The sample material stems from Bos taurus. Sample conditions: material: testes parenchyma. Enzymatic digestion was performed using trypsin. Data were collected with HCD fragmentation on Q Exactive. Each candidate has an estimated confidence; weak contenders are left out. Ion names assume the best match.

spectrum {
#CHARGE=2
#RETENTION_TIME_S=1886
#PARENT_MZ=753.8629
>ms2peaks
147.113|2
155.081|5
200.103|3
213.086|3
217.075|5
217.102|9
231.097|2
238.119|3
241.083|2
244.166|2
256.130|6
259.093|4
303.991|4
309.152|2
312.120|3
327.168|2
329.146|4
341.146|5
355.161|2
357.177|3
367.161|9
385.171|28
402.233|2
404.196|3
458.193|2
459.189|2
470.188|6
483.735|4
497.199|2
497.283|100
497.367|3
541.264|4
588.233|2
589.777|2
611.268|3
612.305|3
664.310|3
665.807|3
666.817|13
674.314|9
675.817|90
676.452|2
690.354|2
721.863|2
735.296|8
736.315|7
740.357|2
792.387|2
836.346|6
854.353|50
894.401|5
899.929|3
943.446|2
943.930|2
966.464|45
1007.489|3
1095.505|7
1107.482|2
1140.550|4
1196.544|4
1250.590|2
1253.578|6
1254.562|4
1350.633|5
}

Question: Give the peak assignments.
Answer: 497.283: y5; 612.305: y6; 740.357: y7; 966.464: y9; 483.735: y9++; 1095.505: y10; 1196.544: y11; 1253.578: y12; 1350.633: y13; 675.817: y13++; 541.264: b6; 1107.482: b11; 589.777: y11-H2O++; 666.817: y13-H2O++; 155.081: int PG; 213.086: int DP; 231.097: int TE; 341.146: int QDP; 355.161: int PEQ; 367.161: int DPGP; 385.171: int PGTE; 470.188: int PEQD; 611.268: int PGTEPE

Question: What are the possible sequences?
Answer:
  GVPGTEPEQDPGPRA [99%]
Likely interfering peptide: SAPDQLTETTEEGK/2 at m/z 753.35, with 147.113: y1; 256.130: b3; 664.310: y6; 894.401: y8; 1007.489: y9